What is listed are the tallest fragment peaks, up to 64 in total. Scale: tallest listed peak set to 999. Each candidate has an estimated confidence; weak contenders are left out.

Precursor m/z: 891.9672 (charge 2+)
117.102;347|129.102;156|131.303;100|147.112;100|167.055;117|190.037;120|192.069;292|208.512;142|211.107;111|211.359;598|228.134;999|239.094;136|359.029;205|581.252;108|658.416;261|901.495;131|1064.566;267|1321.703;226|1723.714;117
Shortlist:
* VQYAGSLYNEPITSLK (confidence 90%)
PTMs: none
Formula: C81H127N19O26
Theoretical neutral mass: 1781.9200 Da
Precursor mass error: -0.1 ppm
Bond coverage: 6 of 15
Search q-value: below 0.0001
Protein: Uncharacterized protein YfmG (yfmG, O34722)
Residues: 344-359
Precursor neutral mass: 1781.920 Da
Assigned peaks: 228.13 = b2+, 1064.57 = y9+, 658.42 = y6+, 1321.70 = y12+, 129.10 = y1-H2O+, 901.50 = y8+, 211.11 = b2-NH3+, 147.11 = y1+

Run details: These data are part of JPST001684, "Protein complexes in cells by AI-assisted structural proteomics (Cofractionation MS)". Species sampled: Bacillus subtilis subsp. subtilis str. 168. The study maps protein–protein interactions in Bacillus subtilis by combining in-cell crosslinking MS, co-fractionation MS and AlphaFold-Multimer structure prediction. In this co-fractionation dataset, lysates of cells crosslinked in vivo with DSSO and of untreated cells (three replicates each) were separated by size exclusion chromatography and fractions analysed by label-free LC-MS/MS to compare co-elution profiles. Experimental condition: strain: 168. Protein cleavage by trypsin. Instrument used: Q Exactive.